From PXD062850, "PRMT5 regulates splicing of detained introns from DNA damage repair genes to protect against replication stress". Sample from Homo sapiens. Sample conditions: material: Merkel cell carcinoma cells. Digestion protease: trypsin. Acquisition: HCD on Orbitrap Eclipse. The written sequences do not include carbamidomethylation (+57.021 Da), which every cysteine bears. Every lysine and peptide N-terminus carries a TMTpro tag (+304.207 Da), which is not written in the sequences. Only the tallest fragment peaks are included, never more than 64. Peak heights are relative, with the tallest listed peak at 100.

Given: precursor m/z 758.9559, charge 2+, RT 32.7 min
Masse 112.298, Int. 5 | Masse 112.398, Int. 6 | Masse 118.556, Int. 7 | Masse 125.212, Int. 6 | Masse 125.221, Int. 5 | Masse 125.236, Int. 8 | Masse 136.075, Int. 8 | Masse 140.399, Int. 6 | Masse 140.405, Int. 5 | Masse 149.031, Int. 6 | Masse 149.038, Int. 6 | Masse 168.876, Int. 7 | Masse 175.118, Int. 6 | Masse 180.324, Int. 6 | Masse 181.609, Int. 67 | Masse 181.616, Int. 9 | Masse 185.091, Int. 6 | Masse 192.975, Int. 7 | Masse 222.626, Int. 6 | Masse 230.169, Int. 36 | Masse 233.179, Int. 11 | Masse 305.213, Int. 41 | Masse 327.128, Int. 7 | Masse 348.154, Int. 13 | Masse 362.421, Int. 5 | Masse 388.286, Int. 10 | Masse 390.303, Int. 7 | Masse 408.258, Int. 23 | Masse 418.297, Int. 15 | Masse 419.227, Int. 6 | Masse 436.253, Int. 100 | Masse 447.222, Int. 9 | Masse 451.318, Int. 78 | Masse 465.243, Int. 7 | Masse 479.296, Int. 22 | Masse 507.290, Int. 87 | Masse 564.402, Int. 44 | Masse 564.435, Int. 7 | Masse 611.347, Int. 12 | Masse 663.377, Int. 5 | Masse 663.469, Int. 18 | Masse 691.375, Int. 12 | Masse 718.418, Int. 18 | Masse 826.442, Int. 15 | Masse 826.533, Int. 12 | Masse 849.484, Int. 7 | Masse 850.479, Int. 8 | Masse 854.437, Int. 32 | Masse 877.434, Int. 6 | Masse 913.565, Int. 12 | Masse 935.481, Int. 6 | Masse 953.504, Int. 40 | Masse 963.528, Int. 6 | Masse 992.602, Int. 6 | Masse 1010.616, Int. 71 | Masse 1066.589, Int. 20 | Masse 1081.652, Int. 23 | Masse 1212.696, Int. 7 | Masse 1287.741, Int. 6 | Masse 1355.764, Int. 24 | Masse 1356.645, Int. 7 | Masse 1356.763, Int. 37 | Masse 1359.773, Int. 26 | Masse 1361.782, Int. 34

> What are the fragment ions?
436.253,b1
507.290,b2
451.318,y1
1010.616,y6
564.402,y2
305.213,tag ion
953.504,b6
854.437,b5
1081.652,y7
408.258,a1
479.296,a2
1066.589,b7
663.469,y3
826.442,a5
348.154,PSY internal
913.565,y5
826.533,y4
691.375,b4
447.222,PSYV internal
136.075,imm. Y
992.602,y6-H2O
185.091,PS internal
663.377,a4

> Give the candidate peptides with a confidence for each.
MAPSYVLK
Assignment confidence: very high, 99%

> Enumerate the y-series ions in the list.
y1, y2, y3, y4, y5, y6 and y7.

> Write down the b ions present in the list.
b1, b2, b4, b5, b6 and b7.

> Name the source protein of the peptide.
Ubiquitin carboxyl-terminal hydrolase 20 (USP20, Q9Y2K6), residues 417 to 424.